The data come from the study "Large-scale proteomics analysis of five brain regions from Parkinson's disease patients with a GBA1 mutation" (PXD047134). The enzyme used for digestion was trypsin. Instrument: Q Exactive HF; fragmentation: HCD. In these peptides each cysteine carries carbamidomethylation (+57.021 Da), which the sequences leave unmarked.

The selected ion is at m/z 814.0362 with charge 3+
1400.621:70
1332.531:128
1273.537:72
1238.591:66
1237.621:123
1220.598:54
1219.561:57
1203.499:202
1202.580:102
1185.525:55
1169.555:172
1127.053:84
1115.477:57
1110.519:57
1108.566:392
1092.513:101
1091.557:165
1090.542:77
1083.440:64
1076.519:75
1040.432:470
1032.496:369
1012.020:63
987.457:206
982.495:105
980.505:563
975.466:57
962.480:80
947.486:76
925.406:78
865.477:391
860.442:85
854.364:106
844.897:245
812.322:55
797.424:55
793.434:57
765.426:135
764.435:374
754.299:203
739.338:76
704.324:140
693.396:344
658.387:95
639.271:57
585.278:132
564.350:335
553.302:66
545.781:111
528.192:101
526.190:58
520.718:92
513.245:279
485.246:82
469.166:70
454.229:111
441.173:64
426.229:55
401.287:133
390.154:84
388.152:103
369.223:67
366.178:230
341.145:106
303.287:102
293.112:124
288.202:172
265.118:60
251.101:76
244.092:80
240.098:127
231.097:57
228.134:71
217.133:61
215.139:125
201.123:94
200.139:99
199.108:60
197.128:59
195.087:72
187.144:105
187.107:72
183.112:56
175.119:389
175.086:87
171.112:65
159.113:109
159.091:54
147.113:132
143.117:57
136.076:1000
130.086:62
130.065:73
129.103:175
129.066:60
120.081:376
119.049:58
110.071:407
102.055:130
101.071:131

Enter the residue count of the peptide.
The peptide is 20 residues long.

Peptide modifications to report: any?
No.

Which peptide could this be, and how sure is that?
IDHFPEDADYEQDTAEYLLR
P(correct): 99%

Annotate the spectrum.
101.071 (imm Q); 102.055 (imm E); 110.071 (imm H); 120.081 (imm F); 136.076 (imm Y); 175.119 (y1); 201.123 (a2); 244.092 (int. QD); 265.118 (int. YE-CO); 288.202 (y2); 293.112 (int. YE); 366.178 (b3); 401.287 (y3); 513.245 (b4); 520.718 (b9 2+); 528.192 (int. PEDAD); 545.781 (y9-H2O 2+); 564.350 (y4); 693.396 (y5); 739.338 (b6); 764.435 (y6); 854.364 (b7); 865.477 (y7); 925.406 (b8); 980.505 (y8); 1040.432 (b9); 1090.542 (y9-H2O); 1108.566 (y9); 1203.499 (b10); 1237.621 (y10); 1332.531 (b11)

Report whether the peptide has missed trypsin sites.
None were missed.

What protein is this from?
Voltage-dependent calcium channel gamma-3 subunit (CACNG3, O60359), residues 80 to 99.